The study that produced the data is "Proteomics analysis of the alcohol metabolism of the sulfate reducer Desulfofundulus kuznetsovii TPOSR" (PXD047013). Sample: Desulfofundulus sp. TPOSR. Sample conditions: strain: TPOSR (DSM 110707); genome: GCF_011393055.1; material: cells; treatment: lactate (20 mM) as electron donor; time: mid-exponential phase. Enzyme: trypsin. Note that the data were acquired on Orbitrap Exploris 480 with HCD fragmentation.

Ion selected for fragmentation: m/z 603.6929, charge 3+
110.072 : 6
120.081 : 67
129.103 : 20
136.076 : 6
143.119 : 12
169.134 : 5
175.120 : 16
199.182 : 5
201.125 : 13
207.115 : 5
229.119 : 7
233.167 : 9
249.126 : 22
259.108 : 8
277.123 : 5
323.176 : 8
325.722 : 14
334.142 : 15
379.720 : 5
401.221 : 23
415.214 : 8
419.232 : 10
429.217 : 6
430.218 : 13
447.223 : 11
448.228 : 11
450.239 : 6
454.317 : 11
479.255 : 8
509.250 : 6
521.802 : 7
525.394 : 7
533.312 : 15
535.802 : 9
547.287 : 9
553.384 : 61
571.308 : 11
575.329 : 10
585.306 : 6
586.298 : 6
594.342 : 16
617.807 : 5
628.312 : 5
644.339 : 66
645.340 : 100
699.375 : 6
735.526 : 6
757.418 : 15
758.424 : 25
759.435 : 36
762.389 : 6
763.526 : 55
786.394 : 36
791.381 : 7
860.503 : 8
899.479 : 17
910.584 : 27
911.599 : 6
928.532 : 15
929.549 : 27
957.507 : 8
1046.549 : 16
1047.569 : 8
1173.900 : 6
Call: RVVVVPLFLSQGVHMK
Confidence: 99%
Mods: none
Elemental formula: C84H141N23O19S
Calculated mass: 1808.0495 Da
Precursor error: +4.1 ppm
Explained intensity: 35%
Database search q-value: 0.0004
Protein match: CbiX protein (SAMN02745219_00948, A0A1M6DKB4)
Residues: 63-78
Order taken from the database: R1-V4, S10-Q11, G12-V13, H14-K16
Fragment matches:
110.072 : 6 [imm. H]
120.081 : 67 [imm. F]
129.103 : 20 [y1-H2O]
136.076 : 6 [?]
143.119 : 12 [?]
169.134 : 5 [?]
175.120 : 16 [?]
199.182 : 5 [?]
201.125 : 13 [?]
207.115 : 5 [?]
229.119 : 7 [?]
233.167 : 9 [?]
249.126 : 22 [?]
259.108 : 8 [?]
277.123 : 5 [?]
323.176 : 8 [?]
325.722 : 14 [b6^2]
334.142 : 15 [?]
379.720 : 5 [?]
401.221 : 23 [?]
415.214 : 8 [y3]
419.232 : 10 [?]
429.217 : 6 [?]
430.218 : 13 [?]
447.223 : 11 [?]
448.228 : 11 [?]
450.239 : 6 [y8^2]
454.317 : 11 [b4]
479.255 : 8 [?]
509.250 : 6 [?]
521.802 : 7 [?]
525.394 : 7 [?]
533.312 : 15 [?]
535.802 : 9 [?]
547.287 : 9 [?]
553.384 : 61 [b5]
571.308 : 11 [y5]
575.329 : 10 [?]
585.306 : 6 [?]
586.298 : 6 [?]
594.342 : 16 [?]
617.807 : 5 [?]
628.312 : 5 [?]
644.339 : 66 [?]
645.340 : 100 [?]
699.375 : 6 [?]
735.526 : 6 [a7]
757.418 : 15 [?]
758.424 : 25 [?]
759.435 : 36 [?]
762.389 : 6 [?]
763.526 : 55 [b7]
786.394 : 36 [y7]
791.381 : 7 [?]
860.503 : 8 [?]
899.479 : 17 [y8]
910.584 : 27 [b8]
911.599 : 6 [?]
928.532 : 15 [?]
929.549 : 27 [?]
957.507 : 8 [?]
1046.549 : 16 [y9]
1047.569 : 8 [?]
1173.900 : 6 [?]
Probably co-isolated: EFGIIPGVTDR/2 at m/z 602.33, with 175.12 = y1 | 334.14 = b3 | 447.22 = b4 | 547.29 = y5 | 644.34 = y6 | 757.42 = y7